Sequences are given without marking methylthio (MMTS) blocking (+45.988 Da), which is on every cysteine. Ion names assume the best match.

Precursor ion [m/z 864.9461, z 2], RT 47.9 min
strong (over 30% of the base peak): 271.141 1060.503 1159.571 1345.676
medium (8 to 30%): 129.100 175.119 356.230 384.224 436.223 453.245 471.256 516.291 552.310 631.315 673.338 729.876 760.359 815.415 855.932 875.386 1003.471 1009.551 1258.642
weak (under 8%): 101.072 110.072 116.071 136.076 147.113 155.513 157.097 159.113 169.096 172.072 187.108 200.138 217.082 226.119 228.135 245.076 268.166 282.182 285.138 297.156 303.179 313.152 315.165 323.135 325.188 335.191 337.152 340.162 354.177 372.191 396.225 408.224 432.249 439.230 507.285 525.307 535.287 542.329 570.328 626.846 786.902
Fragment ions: y9 1060.503, y10 1159.571, b3 271.141, y12 1345.676, y11 1258.642, y7 875.386, y4 516.291, y1 175.119, y8 1003.471, y6 760.359, b5-H2O 453.245, a2 129.100, a4 356.230, y12++ 673.338, b6-H2O 552.310, b5 471.256, y15++ 815.415, y13++ 729.876, y5 631.315, b4 384.224, y14++ 786.902, int NL-CO 200.138, int SV 187.108, int GN 172.072, b6 570.328, int NL 228.135, a6 542.329, int DE-CO 217.082, int NLS-H2O 297.156, int DE 245.076, b2 157.097, y2 303.179, int SV-CO 159.113, immonium Q 101.072, int GNLS 372.191, int NLS 315.165, int SV-H2O 169.096
Top candidate: VGNLSVVGKDEDNVQR
Certainty: secure, 99%
Other contenders: none
Mods: none
Elemental formula: C71H121N23O27
Calculated mass: 1727.8802 Da
Matched intensity: 81%
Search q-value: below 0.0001
Protein: Aspartate aminotransferase, cytoplasmic (GOT1, P00504)
Protein positions: 267-282
Taxon: Gallus gallus
Residues whose order the peaks leave open: N13-V14

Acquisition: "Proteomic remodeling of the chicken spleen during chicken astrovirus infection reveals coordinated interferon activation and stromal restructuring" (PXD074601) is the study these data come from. Taxonomy: Gallus gallus. Conditions of this sample: strain: specific-pathogen-free White Leghorn; material: spleen; time: 4 days post-infection. The proteins were cleaved with trypsin. Source instrument: Q Exactive.